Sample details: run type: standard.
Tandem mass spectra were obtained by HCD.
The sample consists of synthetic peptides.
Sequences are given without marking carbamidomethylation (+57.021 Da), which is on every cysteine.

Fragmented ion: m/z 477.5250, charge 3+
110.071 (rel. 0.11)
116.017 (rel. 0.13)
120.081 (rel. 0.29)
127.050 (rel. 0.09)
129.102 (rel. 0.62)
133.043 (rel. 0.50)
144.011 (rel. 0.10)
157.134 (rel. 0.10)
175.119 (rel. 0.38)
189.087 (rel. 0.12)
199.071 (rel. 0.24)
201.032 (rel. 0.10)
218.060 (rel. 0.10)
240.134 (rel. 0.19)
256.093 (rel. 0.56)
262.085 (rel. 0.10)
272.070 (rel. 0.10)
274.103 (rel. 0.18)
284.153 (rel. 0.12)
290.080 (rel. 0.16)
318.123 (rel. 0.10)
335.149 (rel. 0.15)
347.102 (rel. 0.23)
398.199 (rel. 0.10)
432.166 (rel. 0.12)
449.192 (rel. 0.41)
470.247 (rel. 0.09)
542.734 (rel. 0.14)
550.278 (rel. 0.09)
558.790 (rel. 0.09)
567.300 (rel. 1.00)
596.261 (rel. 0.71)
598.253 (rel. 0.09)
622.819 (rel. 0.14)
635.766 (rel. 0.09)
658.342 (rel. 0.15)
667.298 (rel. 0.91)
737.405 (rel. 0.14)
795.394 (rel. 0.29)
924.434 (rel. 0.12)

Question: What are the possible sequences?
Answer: CGECEKAFNCR (prob. 0.99)

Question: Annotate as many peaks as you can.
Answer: 120.08 = F immonium | 133.04 = a1 | 175.12 = y1 | 218.06 = b2 | 262.09 = int. EC-28 | 272.07 = int. EC-18 | 290.08 = int. EC | 318.12 = y2-17 | 335.15 = y2 | 347.10 = b3 | 398.20 = y6(2+) | 432.17 = y3-17 | 449.19 = y3 | 542.73 = y8(2+) | 596.26 = y4 | 598.25 = y9-18(2+) | 635.77 = y10(2+) | 667.30 = y5 | 795.39 = y6 | 924.43 = y7

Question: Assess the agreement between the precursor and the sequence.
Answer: Referenced to the computed m/z of 477.5252, the error is -0.4 ppm.

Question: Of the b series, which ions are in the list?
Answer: b2 and b3.

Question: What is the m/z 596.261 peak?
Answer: The peak at m/z 596.261 is assigned to y4, which represents the last 4 residues (FNCR), charge 1+.

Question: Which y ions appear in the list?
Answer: y1, y2, y3, y4, y5, y6, y7, y8 and y10.